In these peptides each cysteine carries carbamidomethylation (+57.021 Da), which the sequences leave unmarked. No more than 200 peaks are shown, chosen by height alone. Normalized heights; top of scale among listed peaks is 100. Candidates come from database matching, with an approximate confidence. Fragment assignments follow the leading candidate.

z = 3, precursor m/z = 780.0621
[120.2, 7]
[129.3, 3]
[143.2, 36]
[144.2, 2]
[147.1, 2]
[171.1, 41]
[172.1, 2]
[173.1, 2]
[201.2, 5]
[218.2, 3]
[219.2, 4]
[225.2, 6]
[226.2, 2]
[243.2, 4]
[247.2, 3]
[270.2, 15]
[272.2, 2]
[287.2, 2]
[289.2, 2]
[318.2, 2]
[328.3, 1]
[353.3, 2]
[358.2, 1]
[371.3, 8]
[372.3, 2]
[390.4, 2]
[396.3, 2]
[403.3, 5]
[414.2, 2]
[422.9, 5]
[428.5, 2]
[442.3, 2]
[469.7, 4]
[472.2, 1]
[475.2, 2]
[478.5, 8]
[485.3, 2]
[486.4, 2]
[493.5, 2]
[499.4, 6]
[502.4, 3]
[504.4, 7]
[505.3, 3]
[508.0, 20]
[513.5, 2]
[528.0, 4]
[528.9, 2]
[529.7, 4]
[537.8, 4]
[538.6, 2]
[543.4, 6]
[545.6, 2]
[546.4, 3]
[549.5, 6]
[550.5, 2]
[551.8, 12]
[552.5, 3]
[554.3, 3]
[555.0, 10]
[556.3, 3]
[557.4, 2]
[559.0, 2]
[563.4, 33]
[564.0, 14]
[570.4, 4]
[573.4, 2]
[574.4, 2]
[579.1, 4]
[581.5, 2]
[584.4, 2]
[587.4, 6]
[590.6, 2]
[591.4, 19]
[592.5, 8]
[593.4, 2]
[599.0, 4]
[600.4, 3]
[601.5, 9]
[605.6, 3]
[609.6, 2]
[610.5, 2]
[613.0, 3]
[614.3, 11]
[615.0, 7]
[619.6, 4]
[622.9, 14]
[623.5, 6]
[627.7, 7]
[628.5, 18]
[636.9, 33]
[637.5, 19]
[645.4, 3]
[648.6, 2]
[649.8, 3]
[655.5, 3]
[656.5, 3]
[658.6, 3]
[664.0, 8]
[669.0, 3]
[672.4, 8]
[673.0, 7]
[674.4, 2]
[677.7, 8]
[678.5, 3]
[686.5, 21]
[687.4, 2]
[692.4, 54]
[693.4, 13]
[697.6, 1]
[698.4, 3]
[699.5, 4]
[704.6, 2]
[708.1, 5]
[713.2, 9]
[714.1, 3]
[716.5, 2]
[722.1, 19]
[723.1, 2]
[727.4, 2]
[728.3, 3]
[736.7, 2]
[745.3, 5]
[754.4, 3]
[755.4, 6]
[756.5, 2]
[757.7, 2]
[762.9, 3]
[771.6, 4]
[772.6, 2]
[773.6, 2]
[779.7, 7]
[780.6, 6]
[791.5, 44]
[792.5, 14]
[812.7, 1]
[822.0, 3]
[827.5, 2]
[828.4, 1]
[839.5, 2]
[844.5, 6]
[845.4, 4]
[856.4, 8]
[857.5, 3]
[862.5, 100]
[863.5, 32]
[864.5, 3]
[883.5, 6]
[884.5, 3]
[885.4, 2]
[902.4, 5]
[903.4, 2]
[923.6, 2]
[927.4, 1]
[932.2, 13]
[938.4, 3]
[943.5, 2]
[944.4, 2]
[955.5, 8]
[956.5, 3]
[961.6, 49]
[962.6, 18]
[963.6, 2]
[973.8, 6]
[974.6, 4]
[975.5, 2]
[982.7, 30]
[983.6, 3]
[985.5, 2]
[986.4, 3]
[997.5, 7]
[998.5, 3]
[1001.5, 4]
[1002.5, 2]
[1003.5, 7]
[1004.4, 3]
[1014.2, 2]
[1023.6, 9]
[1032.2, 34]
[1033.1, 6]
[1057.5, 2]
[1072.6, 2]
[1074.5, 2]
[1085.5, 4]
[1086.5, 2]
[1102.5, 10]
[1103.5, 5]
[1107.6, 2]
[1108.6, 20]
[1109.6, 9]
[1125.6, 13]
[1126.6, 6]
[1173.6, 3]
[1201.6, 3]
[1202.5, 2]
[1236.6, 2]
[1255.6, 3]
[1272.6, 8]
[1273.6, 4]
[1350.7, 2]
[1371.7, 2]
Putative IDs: no reliable match

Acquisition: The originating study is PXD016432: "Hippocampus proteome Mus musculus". The sample derives from Mus musculus. The peptides result from digestion with trypsin. Spectra were acquired by HCD fragmentation; the instrument was Orbitrap Fusion ETD. MS2 resolution: low (0.5 m/z tolerance).